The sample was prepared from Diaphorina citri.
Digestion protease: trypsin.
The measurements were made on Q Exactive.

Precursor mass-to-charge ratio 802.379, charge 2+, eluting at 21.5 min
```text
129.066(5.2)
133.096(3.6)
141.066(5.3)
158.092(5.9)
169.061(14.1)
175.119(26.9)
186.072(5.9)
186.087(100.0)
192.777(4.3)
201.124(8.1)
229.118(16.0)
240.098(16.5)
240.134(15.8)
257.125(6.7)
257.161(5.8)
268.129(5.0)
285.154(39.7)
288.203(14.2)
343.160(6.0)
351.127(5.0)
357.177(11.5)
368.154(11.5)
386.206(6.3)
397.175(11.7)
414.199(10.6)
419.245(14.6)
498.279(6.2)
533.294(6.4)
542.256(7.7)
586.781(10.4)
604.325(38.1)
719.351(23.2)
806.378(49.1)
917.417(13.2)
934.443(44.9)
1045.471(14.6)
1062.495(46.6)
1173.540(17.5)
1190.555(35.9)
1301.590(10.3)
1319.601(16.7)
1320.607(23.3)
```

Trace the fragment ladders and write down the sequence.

With m/z 802.379 and charge 2+, the precursor has a neutral mass of 1602.743 Da.

Beginning at water plus a proton (19.018), read the y ions from the C-terminus:
y1 175.119: +156.101 = R
y2 288.203: +113.084 = L/I
y3 419.245: +131.042 = M
y5 604.325: +185.080 = maybe A + N, or G + Q; order not shown
y6 719.351: +115.026 = D
y7 806.378: +87.027 = S
y8 934.443: +128.065 = Q
y9 1062.495: +128.052 = Q
y10 1190.555: +128.060 = Q
y11 1319.601: +129.046 = E
Final y -> MH+: 284.15 = maybe Q + R; order not shown

b series (read from the N-terminus; start 1.007, a proton):
b2 186.087: +185.080 = maybe A + N, or G + Q; order not shown
b3 285.154: +99.067 = V
b4 414.199: +129.045 = E
b5 542.256: +128.057 = Q

Together the steps give {185.080}VEQQQSD{185.080}MLR, with each open stretch written as its mass. Any L could be I.

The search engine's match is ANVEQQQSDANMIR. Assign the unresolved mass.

- AN: calculated 185.080, observed 185.080
- AN: calculated 185.080, observed 185.080
Its calculated mass is 1602.742 Da, and the precursor gives 1602.743.

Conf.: 99%
What each peak is:
- y1, 175.12
- y2, 288.20
- y3, 419.25
- y5, 604.33
- y6, 719.35
- y7, 806.38
- y8, 934.44
- y9, 1062.50
- y10, 1190.56
- y11, 1319.60
- b2, 186.09
- b3, 285.15
- b4, 414.20
- b5, 542.26
- y8-NH3, 917.42
- y9-NH3, 1045.47
- y10-NH3, 1173.54
- y10-H2O^2, 586.78
- y11-H2O, 1301.59
- b2-NH3, 169.06
- b3-NH3, 268.13
- b4-NH3, 397.18
- a2, 158.09
- a3, 257.16
- a4, 386.21
- internal VE-CO, 201.12
- internal VE, 229.12
- internal QQ, 257.13
- internal NVE, 343.16
- internal VEQ, 357.18
- y11 M+1, 1320.61